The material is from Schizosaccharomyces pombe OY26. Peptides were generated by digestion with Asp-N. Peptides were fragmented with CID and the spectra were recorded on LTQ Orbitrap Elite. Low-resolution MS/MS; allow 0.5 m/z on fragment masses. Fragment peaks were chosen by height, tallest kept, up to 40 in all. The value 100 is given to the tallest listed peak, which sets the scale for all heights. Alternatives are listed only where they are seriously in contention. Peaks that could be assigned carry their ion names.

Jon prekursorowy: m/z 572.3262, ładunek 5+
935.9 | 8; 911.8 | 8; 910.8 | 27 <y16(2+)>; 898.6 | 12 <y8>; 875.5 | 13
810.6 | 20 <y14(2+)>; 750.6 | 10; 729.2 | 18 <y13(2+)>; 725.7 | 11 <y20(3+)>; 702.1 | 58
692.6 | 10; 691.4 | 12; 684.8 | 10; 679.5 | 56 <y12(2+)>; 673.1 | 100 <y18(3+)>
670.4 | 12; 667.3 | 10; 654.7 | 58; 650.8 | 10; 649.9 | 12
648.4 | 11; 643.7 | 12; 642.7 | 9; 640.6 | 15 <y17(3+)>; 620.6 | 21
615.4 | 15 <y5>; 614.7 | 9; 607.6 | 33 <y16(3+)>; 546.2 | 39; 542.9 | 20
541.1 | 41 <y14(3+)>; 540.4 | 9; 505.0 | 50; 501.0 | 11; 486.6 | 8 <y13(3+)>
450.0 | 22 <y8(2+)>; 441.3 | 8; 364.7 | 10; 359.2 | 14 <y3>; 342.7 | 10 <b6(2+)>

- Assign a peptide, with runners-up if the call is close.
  {"DKKAKIASPVAEYVEKTTPGEKKVLQ": 0.99}